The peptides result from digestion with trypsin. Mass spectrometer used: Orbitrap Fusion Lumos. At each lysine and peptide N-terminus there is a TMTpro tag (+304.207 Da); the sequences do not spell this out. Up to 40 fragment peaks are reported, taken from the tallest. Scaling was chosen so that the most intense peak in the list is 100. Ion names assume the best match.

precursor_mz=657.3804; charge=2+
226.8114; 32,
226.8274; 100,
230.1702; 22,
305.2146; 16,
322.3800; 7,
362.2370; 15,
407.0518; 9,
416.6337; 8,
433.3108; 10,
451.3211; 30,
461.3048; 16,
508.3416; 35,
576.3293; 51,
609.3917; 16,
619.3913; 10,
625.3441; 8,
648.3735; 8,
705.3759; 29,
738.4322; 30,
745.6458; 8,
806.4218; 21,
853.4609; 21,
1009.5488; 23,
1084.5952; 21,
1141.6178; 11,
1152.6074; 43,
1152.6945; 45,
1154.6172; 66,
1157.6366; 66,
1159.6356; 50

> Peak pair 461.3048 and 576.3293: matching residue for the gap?
Observed 115.0245, residue mass 115.0269, matched to asparagine (N) with deamidation.

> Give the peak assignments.
451.3211	y1 +K
508.3416	y2 +G
609.3917	y3 +T
738.4322	y4 +E
853.4609	y5 +N(+0.98)
362.2370	b1 +G
461.3048	b2 +V
576.3293	b3 +N(+0.98)
705.3759	b4 +E
806.4218	b5 +T
433.3108	a2
648.3735	precursor-H2O++
305.2146	cleaved tag

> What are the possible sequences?
GVN(+0.98)ETGK, 99%